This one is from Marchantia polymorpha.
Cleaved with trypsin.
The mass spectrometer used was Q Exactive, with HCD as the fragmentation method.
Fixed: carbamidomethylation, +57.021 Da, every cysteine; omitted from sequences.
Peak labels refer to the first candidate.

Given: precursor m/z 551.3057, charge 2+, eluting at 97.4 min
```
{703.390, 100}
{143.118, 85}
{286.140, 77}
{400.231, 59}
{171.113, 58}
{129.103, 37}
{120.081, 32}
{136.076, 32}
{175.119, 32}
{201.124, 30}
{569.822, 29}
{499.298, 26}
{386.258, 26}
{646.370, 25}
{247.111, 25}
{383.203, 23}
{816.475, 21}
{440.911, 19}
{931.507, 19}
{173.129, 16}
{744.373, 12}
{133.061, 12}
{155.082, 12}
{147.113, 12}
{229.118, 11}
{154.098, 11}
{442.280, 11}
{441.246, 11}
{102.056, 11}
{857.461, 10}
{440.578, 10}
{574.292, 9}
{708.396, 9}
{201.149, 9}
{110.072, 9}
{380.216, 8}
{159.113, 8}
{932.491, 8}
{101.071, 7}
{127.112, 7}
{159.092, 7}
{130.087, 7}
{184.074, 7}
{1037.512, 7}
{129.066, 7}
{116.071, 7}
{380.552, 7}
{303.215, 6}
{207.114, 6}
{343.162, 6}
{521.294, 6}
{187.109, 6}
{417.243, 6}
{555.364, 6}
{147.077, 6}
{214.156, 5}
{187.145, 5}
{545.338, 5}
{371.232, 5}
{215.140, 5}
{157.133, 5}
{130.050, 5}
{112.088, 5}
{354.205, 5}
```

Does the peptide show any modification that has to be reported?
No, nothing to report.

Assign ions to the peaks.
101.071: int. GA-CO | 112.088: immonium R-NH3 | 120.081: immonium F | 129.066: int. GA | 143.118: a2 | 155.082: int. PG | 171.113: b2 | 175.119: y1 | 201.124: int. LD-CO | 229.118: int. LD | 286.140: b3 | 383.203: y4-NH3 | 400.231: y4 | 499.298: y5 | 646.370: y6 | 703.390: y7 | 816.475: y8 | 931.507: y9

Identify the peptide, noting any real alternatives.
1. GLDLGFVPGAR, 0.99

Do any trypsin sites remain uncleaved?
None present.

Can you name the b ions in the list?
b2 and b3.

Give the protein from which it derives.
NADH dehydrogenase [ubiquinone] iron-sulfur protein 1, mitochondrial (AXG93_2423s1290, A0A176VNQ2), residues 606 to 616.